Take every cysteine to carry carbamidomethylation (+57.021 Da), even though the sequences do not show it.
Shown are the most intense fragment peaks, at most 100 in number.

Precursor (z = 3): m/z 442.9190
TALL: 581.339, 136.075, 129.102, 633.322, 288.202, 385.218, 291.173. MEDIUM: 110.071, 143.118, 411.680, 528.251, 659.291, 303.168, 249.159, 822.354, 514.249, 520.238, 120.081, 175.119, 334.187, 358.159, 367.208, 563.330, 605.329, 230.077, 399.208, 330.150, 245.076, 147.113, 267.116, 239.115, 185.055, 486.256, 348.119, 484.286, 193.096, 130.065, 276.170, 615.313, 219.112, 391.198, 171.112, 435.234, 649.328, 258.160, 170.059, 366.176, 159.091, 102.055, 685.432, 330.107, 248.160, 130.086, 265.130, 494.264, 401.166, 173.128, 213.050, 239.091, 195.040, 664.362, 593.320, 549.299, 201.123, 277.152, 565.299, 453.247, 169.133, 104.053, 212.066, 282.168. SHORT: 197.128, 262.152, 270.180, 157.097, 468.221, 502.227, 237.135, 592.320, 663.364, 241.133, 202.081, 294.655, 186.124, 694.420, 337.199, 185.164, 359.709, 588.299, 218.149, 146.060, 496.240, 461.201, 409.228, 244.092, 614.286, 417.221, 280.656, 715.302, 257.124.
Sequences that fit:
* FKDEIIPVHTK - confident, 99%
Modified residues: none
Molecular formula: C62H99N15O17
Calculated monoisotopic mass: 1325.7343 Da
Error: +0.6 ppm
Backbone bonds with an ion: 9 of 10
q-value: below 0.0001
Taxon: Marchantia polymorpha
Observed mass: 1325.735 Da
Order not shown by the fragments: F1-K2
Assignments: 147.113 y(1)+, 248.160 y(2)+, 385.218 y(3)+, 484.286 y(4)+, 581.339 y(5)+, 291.173 y(5)++, 694.420 y(6)+, 276.170 b(2)+, 391.198 b(3)+, 520.238 b(4)+, 633.322 b(5)+, 129.102 y(1)-H2O+, 130.086 y(1)-NH3+, 367.208 y(3)-H2O+, 563.330 y(5)-H2O+, 282.168 y(5)-H2O++, 258.160 b(2)-H2O+, 502.227 b(4)-H2O+, 615.313 b(5)-H2O+, 605.329 a(5)+, 334.187 int. PVH, 358.159 int. DEI, 435.234 int. PVHT, 486.256 int. KDEI, 102.055 immonium E, 110.071 immonium H, 120.081 immonium F

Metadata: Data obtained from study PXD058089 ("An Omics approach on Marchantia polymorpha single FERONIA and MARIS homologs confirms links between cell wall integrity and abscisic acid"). Sample origin: Marchantia polymorpha. The sample: run type: fraction series; material: thallus with rhizoids; pooled conditions: Tak-1, Tak-2, Mpfer-1, Mpmri-1; extract: strong cation exchange fractionation; fraction: SCX fraction 8. Protease for the digest: trypsin. Acquisition details: instrument Q Exactive Plus, fragmentation HCD.